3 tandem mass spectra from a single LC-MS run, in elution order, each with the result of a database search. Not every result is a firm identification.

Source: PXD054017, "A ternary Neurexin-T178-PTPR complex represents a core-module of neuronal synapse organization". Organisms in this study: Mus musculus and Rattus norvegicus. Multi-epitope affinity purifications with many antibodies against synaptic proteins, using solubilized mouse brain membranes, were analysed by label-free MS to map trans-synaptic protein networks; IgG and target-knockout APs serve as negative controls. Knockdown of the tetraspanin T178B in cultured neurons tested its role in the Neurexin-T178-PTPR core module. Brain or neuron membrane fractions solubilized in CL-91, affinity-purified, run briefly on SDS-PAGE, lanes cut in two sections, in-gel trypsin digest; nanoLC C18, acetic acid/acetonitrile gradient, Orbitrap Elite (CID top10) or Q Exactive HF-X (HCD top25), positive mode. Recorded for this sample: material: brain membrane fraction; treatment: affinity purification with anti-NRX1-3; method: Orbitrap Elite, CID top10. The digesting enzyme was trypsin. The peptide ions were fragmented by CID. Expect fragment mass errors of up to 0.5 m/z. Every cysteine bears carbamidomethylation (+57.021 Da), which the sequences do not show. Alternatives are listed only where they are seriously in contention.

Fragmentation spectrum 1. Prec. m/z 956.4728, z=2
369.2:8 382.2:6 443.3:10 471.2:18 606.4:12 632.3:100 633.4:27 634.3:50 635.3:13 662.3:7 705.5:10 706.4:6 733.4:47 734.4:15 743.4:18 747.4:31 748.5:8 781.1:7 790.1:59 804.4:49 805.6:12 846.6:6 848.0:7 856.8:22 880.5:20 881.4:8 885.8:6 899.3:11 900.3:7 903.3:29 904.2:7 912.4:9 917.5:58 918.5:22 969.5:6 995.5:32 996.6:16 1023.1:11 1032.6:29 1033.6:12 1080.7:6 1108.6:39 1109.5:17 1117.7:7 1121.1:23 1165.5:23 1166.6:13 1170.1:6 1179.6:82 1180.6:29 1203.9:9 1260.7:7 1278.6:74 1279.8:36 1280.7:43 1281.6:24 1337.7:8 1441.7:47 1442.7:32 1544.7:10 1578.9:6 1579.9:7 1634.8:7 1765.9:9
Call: GYIHYVFDLGN(+0.98)GPSLMK (firm, 98%)
Mods: deamidation on N11
Elemental formula: C89H130N20O25S
Calculated mass: 1910.9237 Da
Cleavages seen: 13 of 16
Ion assignments:
369.2 8 none
382.2 6 none
443.3 10 a4
471.2 18 b4
606.4 12 a5
632.3 100 y6
633.4 27 y6 iso1
634.3 50 b5
635.3 13 b5 iso1
662.3 7 none
705.5 10 a6
706.4 6 none
733.4 47 b6
734.4 15 b6 iso1
743.4 18 none
747.4 31 y7
748.5 8 y7 iso1
781.1 7 y14-H2O++
790.1 59 y14++
804.4 49 y8
805.6 12 y8 iso1
846.6 6 y15++
848.0 7 none
856.8 22 none
880.5 20 b7
881.4 8 b7 iso1
885.8 6 none
899.3 11 none
900.3 7 none
903.3 29 none
904.2 7 none
912.4 9 none
917.5 58 y9
918.5 22 y9 iso1
969.5 6 none
995.5 32 b8
996.6 16 b8 iso1
1023.1 11 none
1032.6 29 y10
1033.6 12 y10 iso1
1080.7 6 none
1108.6 39 b9
1109.5 17 b9 iso1
1117.7 7 none
1121.1 23 none
1165.5 23 b10
1166.6 13 b10 iso1
1170.1 6 none
1179.6 82 y11
1180.6 29 y11 iso1
1203.9 9 none
1260.7 7 y12-H2O
1278.6 74 y12
1279.8 36 y12 iso1
1280.7 43 b11
1281.6 24 b11 iso1
1337.7 8 b12
1441.7 47 y13
1442.7 32 y13 iso1
1544.7 10 none
1578.9 6 y14
1579.9 7 y14 iso1
1634.8 7 b15
1765.9 9 b16

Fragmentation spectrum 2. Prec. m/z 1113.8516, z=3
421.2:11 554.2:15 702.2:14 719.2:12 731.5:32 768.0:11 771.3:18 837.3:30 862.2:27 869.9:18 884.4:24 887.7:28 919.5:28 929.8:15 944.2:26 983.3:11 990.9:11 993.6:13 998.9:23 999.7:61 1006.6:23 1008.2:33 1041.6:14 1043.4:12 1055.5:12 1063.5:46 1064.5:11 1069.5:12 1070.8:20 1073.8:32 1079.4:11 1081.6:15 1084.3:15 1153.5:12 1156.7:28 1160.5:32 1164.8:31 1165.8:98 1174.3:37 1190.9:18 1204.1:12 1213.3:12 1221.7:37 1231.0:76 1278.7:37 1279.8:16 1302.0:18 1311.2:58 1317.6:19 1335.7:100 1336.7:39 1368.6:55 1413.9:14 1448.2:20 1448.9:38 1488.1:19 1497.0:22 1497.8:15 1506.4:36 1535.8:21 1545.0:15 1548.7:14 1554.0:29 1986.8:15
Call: EAES(+27.99)CDCLQGFQLTHSLGGGTGSGMGTLLISK (fair, 80%); (+27.99)-EAESCDCLQGFQLTHSLGGGTGSGMGTLLISK (speculative, 5%)
Too few site-determining ions to place the modification firmly.
Ion assignments, taking the likeliest candidate:
421.2 11 none
554.2 15 none
702.2 14 b6-H2O
719.2 12 none
731.5 32 y7
768.0 11 none
771.3 18 none
837.3 30 y18++
862.2 27 none
869.9 18 none
884.4 24 none
887.7 28 y19++
919.5 28 y9
929.8 15 none
944.2 26 y20++
983.3 11 none
990.9 11 none
993.6 13 none
998.9 23 none
999.7 61 none
1006.6 23 y10
1008.2 33 y21++
1041.6 14 none
1043.4 12 none
1055.5 12 none
1063.5 46 y11
1064.5 11 y11 iso1
1069.5 12 none
1070.8 20 none
1073.8 32 none
1079.4 11 b20-H2O++
1081.6 15 y22++
1084.3 15 none
1153.5 12 none
1156.7 28 none
1160.5 32 b10-H2O
1164.8 31 y12
1165.8 98 none
1174.3 37 y24++
1190.9 18 none
1204.1 12 none
1213.3 12 none
1221.7 37 y13
1231.0 76 y25++
1278.7 37 y14
1279.8 16 y14 iso1
1302.0 18 none
1311.2 58 y26++
1317.6 19 y15-H2O
1335.7 100 y15
1336.7 39 y15 iso1
1368.6 55 y27++
1413.9 14 none
1448.2 20 y28++
1448.9 38 y16
1488.1 19 none
1497.0 22 b29++ or y29-H2O++
1497.8 15 none
1506.4 36 none
1535.8 21 y17
1545.0 15 none
1548.7 14 b13-H2O
1554.0 29 b30++
1986.8 15 none

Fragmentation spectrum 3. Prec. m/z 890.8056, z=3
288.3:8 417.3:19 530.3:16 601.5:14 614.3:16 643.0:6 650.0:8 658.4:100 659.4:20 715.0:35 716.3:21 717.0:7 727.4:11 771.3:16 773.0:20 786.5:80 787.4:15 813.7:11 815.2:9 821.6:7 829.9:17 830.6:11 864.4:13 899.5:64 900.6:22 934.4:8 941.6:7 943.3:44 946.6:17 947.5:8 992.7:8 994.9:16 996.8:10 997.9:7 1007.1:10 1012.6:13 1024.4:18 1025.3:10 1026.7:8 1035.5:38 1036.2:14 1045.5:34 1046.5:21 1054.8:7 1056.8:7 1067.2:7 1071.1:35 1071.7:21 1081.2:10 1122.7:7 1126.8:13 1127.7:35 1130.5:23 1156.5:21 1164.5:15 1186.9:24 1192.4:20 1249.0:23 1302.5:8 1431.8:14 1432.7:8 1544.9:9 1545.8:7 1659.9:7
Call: (+27.99)-VTDPYNDLVKEELNIIQGALELR (tentative, 50%); VT(+27.99)DPYNDLVKEELNIIQGALELR (speculative, 30%)
Too few site-determining ions to place the modification firmly.
Ion assignments, taking the likeliest candidate:
288.3 8 y2
417.3 19 y3
530.3 16 y4
601.5 14 y5
614.3 16 none
643.0 6 b11-H2O++
650.0 8 none
658.4 100 y6
659.4 20 y6 iso1
715.0 35 none
716.3 21 b12++
717.0 7 none
727.4 11 none
771.3 16 none
773.0 20 b13++
786.5 80 y7
787.4 15 y7 iso1
813.7 11 y14++
815.2 9 none
821.6 7 none
829.9 17 b14++
830.6 11 none
864.4 13 none
899.5 64 y8
900.6 22 y8 iso1
934.4 8 none
941.6 7 none
943.3 44 b16++
946.6 17 b8
947.5 8 b8 iso1
992.7 8 none
994.9 16 none
996.8 10 none
997.9 7 none
1007.1 10 b17++
1012.6 13 y9
1024.4 18 none
1025.3 10 none
1026.7 8 b18-H2O++
1035.5 38 b18++
1036.2 14 none
1045.5 34 b9
1046.5 21 b9 iso1
1054.8 7 none
1056.8 7 none
1067.2 7 none
1071.1 35 b19++
1071.7 21 none
1081.2 10 none
1122.7 7 none
1126.8 13 y10
1127.7 35 b20++
1130.5 23 none
1156.5 21 b10-NH3
1164.5 15 y20++
1186.9 24 none
1192.4 20 b21++
1249.0 23 b22++
1302.5 8 none
1431.8 14 b12
1432.7 8 b12 iso1
1544.9 9 b13
1545.8 7 b13 iso1
1659.9 7 none